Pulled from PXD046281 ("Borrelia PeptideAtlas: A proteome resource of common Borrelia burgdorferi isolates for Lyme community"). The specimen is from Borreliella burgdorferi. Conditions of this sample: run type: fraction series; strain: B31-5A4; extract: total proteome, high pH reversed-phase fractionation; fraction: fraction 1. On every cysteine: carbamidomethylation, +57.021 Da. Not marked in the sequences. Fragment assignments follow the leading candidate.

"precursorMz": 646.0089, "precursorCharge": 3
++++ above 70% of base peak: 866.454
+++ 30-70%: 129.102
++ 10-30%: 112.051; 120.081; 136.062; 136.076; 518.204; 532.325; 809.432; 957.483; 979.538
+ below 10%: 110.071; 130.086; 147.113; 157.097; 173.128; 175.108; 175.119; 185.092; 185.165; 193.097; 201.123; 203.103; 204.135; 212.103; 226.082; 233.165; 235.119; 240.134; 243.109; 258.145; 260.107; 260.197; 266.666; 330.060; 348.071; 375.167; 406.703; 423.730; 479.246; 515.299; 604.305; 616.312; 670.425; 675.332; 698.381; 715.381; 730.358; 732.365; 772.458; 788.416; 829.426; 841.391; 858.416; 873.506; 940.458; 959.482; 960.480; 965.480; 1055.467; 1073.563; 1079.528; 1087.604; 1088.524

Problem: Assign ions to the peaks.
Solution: y1 at 175.119; y4 at 532.325; y4^2+ at 266.666; y6 at 809.432; y7 at 866.454; y8 at 979.538; b2 at 260.107; b5 at 616.312; b6 at 715.381; b7 at 829.426; b8 at 957.483; b8^2+ at 479.246; y4-17 at 515.299; b7-17^2+ at 406.703; b8-17 at 940.458; int NP at 212.103; int NQ at 243.109; int YNP at 375.167; immonium F at 120.081; immonium Y at 136.076

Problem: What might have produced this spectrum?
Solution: VCKIDVNQIGYNPLFR (high, 99%)

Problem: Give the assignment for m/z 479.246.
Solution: m/z 479.246 corresponds to b8^2+, i.e. the first 8 residues (VCKIDVNQ), charge 2+.

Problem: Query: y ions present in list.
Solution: y1, y4, y6, y7 and y8.

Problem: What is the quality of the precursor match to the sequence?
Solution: That is an error of +0.6 ppm, since the calculated m/z is 646.0085.